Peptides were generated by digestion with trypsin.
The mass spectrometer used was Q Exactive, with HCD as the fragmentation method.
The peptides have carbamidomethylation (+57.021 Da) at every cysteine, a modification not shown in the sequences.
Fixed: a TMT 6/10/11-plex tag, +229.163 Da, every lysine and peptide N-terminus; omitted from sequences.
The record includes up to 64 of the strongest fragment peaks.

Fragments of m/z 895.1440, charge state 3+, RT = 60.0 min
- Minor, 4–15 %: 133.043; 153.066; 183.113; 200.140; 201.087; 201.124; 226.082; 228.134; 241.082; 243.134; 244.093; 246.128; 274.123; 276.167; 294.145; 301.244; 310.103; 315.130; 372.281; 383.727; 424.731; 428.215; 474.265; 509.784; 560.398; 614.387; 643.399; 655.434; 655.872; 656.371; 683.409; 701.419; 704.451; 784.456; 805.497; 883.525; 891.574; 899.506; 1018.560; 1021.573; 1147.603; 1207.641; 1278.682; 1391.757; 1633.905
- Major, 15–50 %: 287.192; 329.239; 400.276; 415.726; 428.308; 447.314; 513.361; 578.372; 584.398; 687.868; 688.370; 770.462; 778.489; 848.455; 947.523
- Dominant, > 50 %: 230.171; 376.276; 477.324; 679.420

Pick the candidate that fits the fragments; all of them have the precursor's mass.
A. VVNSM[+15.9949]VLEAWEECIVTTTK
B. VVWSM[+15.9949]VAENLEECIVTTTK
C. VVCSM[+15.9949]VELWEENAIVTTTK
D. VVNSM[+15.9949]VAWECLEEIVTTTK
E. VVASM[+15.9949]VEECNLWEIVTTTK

Answer: B
Matched b and y ion counts: 8 for A, 14 for B, 9 for C, 8 for D and 8 for E.

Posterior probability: 0.99
Labelled peaks: y1+ 376.28 | y2+ 477.32 | intact tag 230.17 | y4+ 679.42 | y3+ 578.37 | b5+ 848.46 | y5+ 778.49 | b2+ 428.31 | b6+ 947.52 | b1+ 329.24 | b3+ 614.39 | internal-CI-CO 246.13 | b7+ 1018.56 | internal-AE 201.09 | b4+ 701.42 | internal-NL 228.13 | b4-H2O+ 683.41 | internal-AEN 315.13 | imm. C(cam) 133.04 | b8+ 1147.60 | internal-LE 243.13 | internal-CI 274.12 | a1+ 301.24 | internal-EN-H2O 226.08 | y6+ 891.57 | b5-CH4SO+ 784.46 | internal-EN 244.09 | internal-VT-H2O 183.11 | b6-CH4SO+ 883.53 | internal-VT 201.12 | internal-AENL 428.22 | internal-NL-CO 200.14
Looks chimeric with: GILAADESTGSIAK (2+), giving b2+ 400.28 | y2+ 447.31 | b3+ 513.36 | y3+ 560.40 | b4+ 584.40 | b5+ 655.43 | y5+ 704.45 | b6+ 770.46 | y6+ 805.50 | b7+ 899.51 | y8+ 1021.57 | y10+ 1207.64 | y11+ 1278.68 | y12+ 1391.76